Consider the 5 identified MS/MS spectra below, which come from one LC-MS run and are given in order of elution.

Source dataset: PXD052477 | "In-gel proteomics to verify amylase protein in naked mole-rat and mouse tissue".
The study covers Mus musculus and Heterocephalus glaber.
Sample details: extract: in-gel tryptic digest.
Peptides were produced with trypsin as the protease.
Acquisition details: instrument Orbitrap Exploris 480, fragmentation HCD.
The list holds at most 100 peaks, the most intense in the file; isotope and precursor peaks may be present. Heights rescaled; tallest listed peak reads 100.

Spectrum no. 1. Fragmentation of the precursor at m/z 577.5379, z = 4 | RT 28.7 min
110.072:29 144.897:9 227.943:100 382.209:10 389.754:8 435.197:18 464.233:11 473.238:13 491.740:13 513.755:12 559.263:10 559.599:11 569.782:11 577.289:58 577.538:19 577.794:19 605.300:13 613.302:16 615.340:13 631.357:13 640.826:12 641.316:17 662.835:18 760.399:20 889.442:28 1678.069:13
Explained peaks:
| m/z | ion |
|---|---|
| 631.36 | y5 |
| 760.40 | y6 +E |
| 889.44 | y7 +E |
| 513.76 | y8^2 +H |
| 613.30 | y11^2 +GAA |
| 662.84 | y12^2 +V |
| 641.32 | b13^2 |
| 577.54 | p^4 |
| 110.07 | Imm-H |
| 577.79 | p^4 M+1 |
Shortlist:
1. (pyro)-QSAERNSNLVGAAHEELQQSR	90%
Calculated mass: 2306.0999 Da
Precursor mass error: +9.8 ppm
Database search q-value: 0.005
Order not fixed by the main ion series: Q1-L9, G11-A13, L17-R21

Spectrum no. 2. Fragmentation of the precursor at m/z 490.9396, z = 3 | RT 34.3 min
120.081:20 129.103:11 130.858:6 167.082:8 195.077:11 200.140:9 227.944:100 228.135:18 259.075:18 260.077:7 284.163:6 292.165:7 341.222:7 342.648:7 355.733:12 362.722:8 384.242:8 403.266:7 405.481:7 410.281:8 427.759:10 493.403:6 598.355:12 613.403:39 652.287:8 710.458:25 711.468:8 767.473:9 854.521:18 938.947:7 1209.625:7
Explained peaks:
| m/z | ion |
|---|---|
| 403.27 | y4 |
| 613.40 | y6 +PL |
| 710.46 | y7 +P |
| 355.73 | y7^2 |
| 767.47 | y8 +G |
| 384.24 | y8^2 |
| 854.52 | y9 +S |
| 427.76 | y9^2 |
| 129.10 | y1-18 |
| 259.08 | b2-18 |
| 260.08 | b2-18 M+1 |
| 711.47 | y7 M+1 |
Shortlist:
1. EM(ox)LNISGPPLKAGK	90%
Calculated mass: 1469.7912 Da
Precursor mass error: +3.9 ppm
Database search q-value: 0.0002
Protein: Cytosol aminopeptidase (Lap3, Q9CPY7)
Protein positions: 69-82
Order not fixed by the main ion series: E1-I5, P9-L10, K11-K14

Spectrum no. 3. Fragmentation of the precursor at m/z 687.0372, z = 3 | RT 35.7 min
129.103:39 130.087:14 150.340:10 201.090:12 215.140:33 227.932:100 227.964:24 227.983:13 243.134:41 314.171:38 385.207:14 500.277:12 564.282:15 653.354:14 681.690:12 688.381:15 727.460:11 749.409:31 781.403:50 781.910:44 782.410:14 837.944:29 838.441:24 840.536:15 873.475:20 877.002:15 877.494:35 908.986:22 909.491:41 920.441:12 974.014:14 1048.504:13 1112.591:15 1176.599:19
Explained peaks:
| m/z | ion |
|---|---|
| 564.28 | y4 |
| 920.44 | y7 +LQD |
| 1048.50 | y8 +Q |
| 1176.60 | y9 +K |
| 781.40 | y13^2 |
| 837.94 | y14^2 +L |
| 873.48 | y15^2 +A |
| 908.99 | y16^2 +A |
| 243.13 | b2 +LE |
| 314.17 | b3 +A |
| 385.21 | b4 +A |
| 749.41 | y13-64^2 |
| 215.14 | a2 |
| 781.91 | y13^2 M+1 |
| 782.41 | y13^2 M+2 |
| 838.44 | y14^2 M+1 |
| 909.49 | y16^2 M+1 |
Shortlist:
1. LEAALGEAKKQLQDEM(ox)LR	90%
Calculated mass: 2058.0779 Da
Precursor mass error: +5.7 ppm
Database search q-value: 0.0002
Order not fixed by the main ion series: L1-E2, G6-K9, L12-D14, E15-R18

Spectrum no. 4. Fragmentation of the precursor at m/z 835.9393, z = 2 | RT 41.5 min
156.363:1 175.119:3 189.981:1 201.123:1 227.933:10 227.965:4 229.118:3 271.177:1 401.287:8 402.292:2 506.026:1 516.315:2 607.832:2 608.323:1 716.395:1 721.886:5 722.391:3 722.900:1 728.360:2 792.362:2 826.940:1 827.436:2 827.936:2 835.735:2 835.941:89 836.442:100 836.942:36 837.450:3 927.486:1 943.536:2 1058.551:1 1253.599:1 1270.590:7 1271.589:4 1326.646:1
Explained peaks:
| m/z | ion |
|---|---|
| 175.12 | y1 +R |
| 401.29 | y3 +IL |
| 516.32 | y4 +D |
| 716.40 | y6 +AE |
| 1058.55 | y9 +DNL |
| 607.83 | y10^2 +R |
| 721.89 | y12^2 +VE |
| 229.12 | b2 +VE |
| 728.36 | b6 |
| 1270.59 | b11 |
| 271.18 | y2-17 |
| 201.12 | a2 |
| 826.94 | p-18^2 |
| 827.44 | p-17^2 |
| 835.94 | p^2 |
| 402.29 | y3 M+1 |
| 722.39 | y12^2 M+1 |
| 722.90 | y12^2 M+2 |
| 827.94 | p-17^2 M+1 |
| 836.44 | p^2 M+1 |
| 836.94 | p^2 M+2 |
| 837.45 | p^2 M+3 |
| 1271.59 | b11 M+1 |
Shortlist:
1. VEVERDNLAEDILR	99%
Calculated mass: 1669.8635 Da
Precursor mass error: +0.3 ppm
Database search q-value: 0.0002
Protein: Vimentin (Vim, E3VX82)
Protein positions: 171-184
Order not fixed by the main ion series: V1-E2, V3-E4, N7-L8, A9-E10

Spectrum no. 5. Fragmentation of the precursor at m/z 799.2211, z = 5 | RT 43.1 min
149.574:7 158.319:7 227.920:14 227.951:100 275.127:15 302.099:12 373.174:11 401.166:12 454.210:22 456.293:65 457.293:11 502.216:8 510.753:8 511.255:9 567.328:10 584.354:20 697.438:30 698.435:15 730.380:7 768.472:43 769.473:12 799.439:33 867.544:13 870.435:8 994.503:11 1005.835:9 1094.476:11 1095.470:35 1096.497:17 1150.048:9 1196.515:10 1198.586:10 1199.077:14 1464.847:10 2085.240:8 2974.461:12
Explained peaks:
| m/z | ion |
|---|---|
| 456.29 | y4 |
| 584.35 | y5 +Q |
| 697.44 | y6 +L |
| 768.47 | y7 +A |
| 867.54 | y8 +V |
| 275.13 | b2 +HH |
| 454.21 | b8^2 |
| 510.75 | b9^2 +L |
| 1198.59 | b21^2 |
| 567.33 | y5-17 |
| 373.17 | GDVT internal |
| 457.29 | y4 M+1 |
| 511.26 | b9^2 M+1 |
| 698.44 | y6 M+1 |
| 769.47 | y7 M+1 |
| 1199.08 | b21^2 M+1 |
Shortlist:
1. HHAAYVNNLNATEEKYQEALVKGDVTTQVALQPALR	90%
Calculated mass: 3991.0552 Da
Precursor mass error: +3.5 ppm
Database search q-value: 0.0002
Protein: Superoxide dismutase (Sod2, G5BC70)
Protein positions: 54-89
Order not fixed by the main ion series: A3-N8, N10-V21, K22-Q28, P33-R36